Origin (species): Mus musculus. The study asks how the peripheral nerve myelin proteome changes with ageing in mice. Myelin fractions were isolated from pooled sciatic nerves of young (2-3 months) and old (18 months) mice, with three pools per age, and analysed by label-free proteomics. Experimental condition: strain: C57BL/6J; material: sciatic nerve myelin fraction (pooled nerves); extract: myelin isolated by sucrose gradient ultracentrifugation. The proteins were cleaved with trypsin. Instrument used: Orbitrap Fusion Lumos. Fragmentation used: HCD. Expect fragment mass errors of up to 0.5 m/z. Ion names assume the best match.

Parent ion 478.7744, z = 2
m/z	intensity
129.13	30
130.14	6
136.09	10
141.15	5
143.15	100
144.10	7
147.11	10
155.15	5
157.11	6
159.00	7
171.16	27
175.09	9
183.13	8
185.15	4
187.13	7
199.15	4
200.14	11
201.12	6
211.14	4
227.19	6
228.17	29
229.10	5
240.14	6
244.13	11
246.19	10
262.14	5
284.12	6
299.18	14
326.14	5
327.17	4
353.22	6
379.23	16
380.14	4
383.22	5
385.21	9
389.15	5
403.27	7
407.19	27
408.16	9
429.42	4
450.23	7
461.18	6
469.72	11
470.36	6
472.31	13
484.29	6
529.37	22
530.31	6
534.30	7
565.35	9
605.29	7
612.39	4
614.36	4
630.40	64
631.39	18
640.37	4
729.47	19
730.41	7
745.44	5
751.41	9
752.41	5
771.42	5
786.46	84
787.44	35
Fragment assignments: 147.11 y1 +K; 246.19 y2 +V; 472.31 y4 +PE; 529.37 y5 +G; 630.40 y6 +T; 729.47 y7 +V; 786.46 y8 +G; 171.16 b2 +GI; 228.17 b3 +G; 129.13 y1-H2O; 612.39 y6-H2O; 143.15 a2; 200.14 a3; 299.18 a4; 469.72 p-H2O^2; 530.31 y5 iso1; 631.39 y6 iso1; 730.41 y7 iso1; 787.44 y8 iso1
Leading candidate: GIGVTGPEVK - 99%
Calculated mass: 955.5338 Da | Error: +0.4 ppm | Explained intensity: 62% | Observed mass: 955.534 Da | Cleavage: one end was not made by the enzyme | Stretches of unproven order: G1-I2, P7-E8